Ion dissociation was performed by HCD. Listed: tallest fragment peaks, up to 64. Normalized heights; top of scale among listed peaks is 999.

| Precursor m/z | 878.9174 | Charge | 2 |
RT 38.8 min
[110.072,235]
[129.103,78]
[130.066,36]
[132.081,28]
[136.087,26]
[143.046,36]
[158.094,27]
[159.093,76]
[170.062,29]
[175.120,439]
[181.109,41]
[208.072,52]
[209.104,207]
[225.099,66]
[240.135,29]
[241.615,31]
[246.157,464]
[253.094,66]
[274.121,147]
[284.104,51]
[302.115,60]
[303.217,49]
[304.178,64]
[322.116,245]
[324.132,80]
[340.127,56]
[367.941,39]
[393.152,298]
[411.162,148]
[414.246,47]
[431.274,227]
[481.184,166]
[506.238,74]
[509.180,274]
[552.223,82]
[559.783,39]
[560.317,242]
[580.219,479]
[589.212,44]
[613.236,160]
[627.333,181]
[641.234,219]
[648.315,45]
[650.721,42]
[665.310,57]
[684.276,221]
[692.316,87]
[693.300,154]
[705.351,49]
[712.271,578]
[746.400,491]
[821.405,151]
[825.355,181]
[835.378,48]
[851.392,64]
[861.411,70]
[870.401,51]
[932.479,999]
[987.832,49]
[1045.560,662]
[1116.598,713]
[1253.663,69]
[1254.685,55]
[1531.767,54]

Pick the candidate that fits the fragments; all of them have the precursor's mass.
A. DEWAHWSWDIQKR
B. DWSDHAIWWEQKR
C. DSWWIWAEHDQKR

DWSDHAIWWEQKR (B).

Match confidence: 99%
Peaks accounted for: [(932.479, "y6"), (1116.598, "y8"), (1045.560, "y7"), (712.271, "b6"), (746.400, "y5"), (175.120, "y1"), (322.116, "internal SDH-H2O"), (560.317, "y4"), (110.072, "H immonium"), (431.274, "y3"), (684.276, "a6"), (641.234, "b5"), (209.104, "internal HA"), (627.333, "y9++"), (825.355, "b7"), (613.236, "a5"), (821.405, "y12++"), (411.162, "internal SDHA"), (274.121, "a2"), (324.132, "internal DHA"), (159.093, "W immonium"), (1253.663, "y9"), (225.099, "internal DH-CO"), (253.094, "internal DH"), (302.115, "b2"), (340.127, "internal SDH"), (870.401, "parent-NH3++"), (284.104, "b2-H2O"), (303.217, "y2"), (414.246, "y3-NH3"), (181.109, "internal HA-CO"), (158.094, "y1-NH3")]